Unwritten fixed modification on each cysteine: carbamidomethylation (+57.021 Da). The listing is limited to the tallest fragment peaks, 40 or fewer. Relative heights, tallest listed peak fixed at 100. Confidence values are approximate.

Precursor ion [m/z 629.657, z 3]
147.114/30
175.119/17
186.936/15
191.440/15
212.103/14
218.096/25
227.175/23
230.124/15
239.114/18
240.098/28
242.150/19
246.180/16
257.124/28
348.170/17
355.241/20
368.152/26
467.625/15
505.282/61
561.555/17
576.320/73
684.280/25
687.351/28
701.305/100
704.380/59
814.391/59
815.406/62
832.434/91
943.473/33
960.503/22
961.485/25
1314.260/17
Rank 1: NMQQQALLQQQAMQVK [0.99]
Mods: none
Monoisotopic mass: 1885.9502 Da
Intensity explained: 74%
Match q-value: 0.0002
Neutral mass: 1885.949 Da
Interpreted peaks:
147.114 y1+
218.096 a2+
227.175 internal LL
242.150 internal LQ
246.180 y2+
257.124 internal QQ
505.282 y4+
576.320 y5+
684.280 b6-NH3+
687.351 y6-NH3+
701.305 b6+
704.380 y6+
814.391 b7+
815.406 y7-NH3+
832.434 y7+
943.473 y8-NH3+
960.503 y8+

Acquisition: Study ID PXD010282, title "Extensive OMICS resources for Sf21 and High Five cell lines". Organisms in this study: Spodoptera frugiperda and Trichoplusia ni. Sample conditions: strain: High Five; material: cells; extract: tryptic peptides, high pH reversed-phase prefractionated; method: MaxQuant Andromeda peak list, HCD FTMS. Digest: trypsin. Fragment m/z values are singly charged equivalents where a charge could be assigned, and as recorded otherwise.